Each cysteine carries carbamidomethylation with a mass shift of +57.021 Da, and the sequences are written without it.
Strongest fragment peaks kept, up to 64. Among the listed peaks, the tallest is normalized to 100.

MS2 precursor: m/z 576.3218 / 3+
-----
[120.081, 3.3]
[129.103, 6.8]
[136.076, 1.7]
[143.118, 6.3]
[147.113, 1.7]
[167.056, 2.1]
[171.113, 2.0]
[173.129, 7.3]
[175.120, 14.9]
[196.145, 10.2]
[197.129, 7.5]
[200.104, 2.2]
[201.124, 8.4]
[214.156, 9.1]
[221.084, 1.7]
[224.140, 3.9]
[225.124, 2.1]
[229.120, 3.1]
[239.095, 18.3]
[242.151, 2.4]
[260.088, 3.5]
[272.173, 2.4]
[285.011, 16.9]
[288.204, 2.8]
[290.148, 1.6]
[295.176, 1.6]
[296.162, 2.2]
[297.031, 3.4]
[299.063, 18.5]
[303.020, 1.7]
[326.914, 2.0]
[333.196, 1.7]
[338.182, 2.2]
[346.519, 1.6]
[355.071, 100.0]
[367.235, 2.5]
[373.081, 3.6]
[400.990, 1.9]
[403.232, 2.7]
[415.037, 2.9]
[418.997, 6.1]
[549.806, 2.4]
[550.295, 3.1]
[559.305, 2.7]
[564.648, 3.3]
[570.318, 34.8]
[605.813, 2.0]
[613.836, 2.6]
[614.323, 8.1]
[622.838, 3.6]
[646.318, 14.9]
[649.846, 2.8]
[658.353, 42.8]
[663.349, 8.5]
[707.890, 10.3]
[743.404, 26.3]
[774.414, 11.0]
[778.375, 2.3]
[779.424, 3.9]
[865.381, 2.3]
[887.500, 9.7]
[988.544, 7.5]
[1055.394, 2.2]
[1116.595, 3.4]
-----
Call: QLAVAQQTLKNELDR
Match confidence: confident, 99%
Chemical formula: C73H127N23O25
Theoretical neutral mass: 1725.9373 Da
Share of listed intensity explained: 48%
Neutral mass: 1725.944 Da
Order taken from the database: Q1-L2, N11-E12
Explained peaks:
658.353,y11^2
570.318,precursor-H2O^3
743.404,y13^2
175.120,y1
646.318,y5
774.414,y6
707.890,y12^2
887.500,y7
214.156,a2
201.124,LD-CO internal
614.323,y10-NH3^2
988.544,y8
143.118,AV-CO internal
224.140,b2-H2O
622.838,y10^2
1116.595,y9
550.295,y9-NH3^2
229.120,LD internal
649.846,y11-NH3^2
403.232,y3
613.836,y10-H2O^2
242.151,b2
549.806,y9-H2O^2
200.104,AQ internal
296.162,b3-NH3
225.124,b2-NH3
171.113,AV internal
290.148,y2
295.176,b3-H2O

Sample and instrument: The sample derives from Homo sapiens. The peptides come from proteins digested with trypsin. The technique used to fragment the peptides was HCD.